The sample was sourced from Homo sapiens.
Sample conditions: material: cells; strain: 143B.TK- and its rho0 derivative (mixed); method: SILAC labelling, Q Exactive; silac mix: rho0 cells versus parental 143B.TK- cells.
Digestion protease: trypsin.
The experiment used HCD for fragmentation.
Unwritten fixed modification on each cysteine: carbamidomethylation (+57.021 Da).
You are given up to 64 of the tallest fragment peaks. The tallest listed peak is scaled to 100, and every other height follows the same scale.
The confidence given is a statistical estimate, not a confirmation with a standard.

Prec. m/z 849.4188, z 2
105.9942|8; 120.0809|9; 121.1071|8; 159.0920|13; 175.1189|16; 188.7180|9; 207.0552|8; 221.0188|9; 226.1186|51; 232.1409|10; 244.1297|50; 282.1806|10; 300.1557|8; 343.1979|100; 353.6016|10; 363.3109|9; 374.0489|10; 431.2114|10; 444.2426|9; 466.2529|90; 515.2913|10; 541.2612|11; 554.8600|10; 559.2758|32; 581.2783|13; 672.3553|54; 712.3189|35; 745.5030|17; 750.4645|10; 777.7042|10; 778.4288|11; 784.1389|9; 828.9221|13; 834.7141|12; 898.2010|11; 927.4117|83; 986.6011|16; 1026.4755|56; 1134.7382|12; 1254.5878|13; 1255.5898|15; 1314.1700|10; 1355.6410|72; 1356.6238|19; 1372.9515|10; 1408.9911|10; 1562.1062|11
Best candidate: (carb)-SIVTDLVSQMDPHGR
ID confidence: confident
Modifications: carbamylation on the N-terminus; Elemental formula: C70H116N22O25S; Error: +1.6 ppm; Protein match: Dynamin-like GTPase OPA1, mitochondrial (OPA1, O60313); Protein's organism: Homo sapiens; Residues the ladder does not order: S1-I2, S8-Q9, P12-H13
Ions assigned: 175.1189 is y1, 232.1409 is y2, 466.2529 is y4, 581.2783 is y5, 712.3189 is y6, 927.4117 is y8, 1026.4755 is y9, 1254.5878 is y11, 1355.6410 is y12, 244.1297 is b2, 343.1979 is b3, 444.2426 is b4, 559.2758 is b5, 672.3553 is b6, 226.1186 is b2-18, 541.2612 is b5-18, 1255.5898 is y11+i